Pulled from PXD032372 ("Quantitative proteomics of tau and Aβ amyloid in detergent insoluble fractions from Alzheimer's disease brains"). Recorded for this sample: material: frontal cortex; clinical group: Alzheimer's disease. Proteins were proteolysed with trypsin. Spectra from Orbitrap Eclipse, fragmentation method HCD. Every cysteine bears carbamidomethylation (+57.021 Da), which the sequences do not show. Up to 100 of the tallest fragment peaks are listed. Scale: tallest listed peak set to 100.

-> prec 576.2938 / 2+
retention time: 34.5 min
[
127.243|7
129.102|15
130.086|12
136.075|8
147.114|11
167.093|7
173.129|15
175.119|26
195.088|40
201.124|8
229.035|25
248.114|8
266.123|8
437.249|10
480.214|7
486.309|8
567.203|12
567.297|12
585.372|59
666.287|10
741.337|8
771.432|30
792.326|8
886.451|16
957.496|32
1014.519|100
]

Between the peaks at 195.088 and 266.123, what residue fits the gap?
A difference of 71.035 is observed; it matches alanine (A), residue mass 71.037.

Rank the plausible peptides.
{"HGADADVPTLR": "very high, 99%"}

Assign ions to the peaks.
y_1 at 175.119; y_4 at 486.309; y_5 at 585.372; y_7 at 771.432; y_8 at 886.451; y_9 at 957.496; y_10 at 1014.519; b_2 at 195.088; b_3 at 266.123; b_7 at 666.287; b_3-18 at 248.114; a_2 at 167.093; p-18^2 at 567.297

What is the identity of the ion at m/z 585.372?
m/z: 585.372 | Ion: y_5 | Description: the last 5 residues (VPTLR), charge 1+

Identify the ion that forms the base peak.
The peak at m/z 1014.519 is y_10: the last 10 residues (GADADVPTLR), charge 1+.

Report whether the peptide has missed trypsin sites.
No site was missed.

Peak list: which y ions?
y1, y4, y5, y7, y8, y9 and y10.